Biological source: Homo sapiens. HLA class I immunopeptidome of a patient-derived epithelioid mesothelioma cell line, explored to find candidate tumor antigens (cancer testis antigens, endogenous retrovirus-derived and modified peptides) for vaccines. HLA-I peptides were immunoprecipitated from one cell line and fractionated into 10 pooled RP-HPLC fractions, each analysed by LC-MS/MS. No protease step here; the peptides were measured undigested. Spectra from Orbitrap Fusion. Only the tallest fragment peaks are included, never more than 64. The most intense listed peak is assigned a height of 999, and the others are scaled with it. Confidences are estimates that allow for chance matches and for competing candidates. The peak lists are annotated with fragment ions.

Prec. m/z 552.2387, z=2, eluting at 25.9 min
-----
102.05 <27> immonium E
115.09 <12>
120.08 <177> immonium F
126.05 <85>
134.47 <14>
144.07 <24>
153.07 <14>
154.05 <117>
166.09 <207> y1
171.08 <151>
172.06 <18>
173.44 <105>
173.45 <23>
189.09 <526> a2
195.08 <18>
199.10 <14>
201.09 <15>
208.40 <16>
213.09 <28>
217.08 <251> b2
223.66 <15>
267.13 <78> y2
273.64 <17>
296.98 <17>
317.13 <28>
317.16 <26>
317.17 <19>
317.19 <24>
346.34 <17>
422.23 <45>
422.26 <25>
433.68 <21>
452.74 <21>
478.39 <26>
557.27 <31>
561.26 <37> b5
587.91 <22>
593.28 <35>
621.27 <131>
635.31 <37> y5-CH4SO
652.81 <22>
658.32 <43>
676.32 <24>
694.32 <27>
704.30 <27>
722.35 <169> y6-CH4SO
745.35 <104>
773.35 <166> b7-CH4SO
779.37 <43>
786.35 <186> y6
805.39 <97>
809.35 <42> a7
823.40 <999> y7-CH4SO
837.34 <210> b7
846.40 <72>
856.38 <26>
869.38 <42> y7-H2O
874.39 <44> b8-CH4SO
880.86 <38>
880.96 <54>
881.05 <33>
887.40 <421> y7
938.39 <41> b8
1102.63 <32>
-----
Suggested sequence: SETSRM[Oxidation]ETF, 99%
Modifications: oxidation on M6
Chemical formula: C44H70N12O19S
Calculated mass: 1102.4601 Da
Cleavages seen: 5 of 8
Neutral mass: 1102.463 Da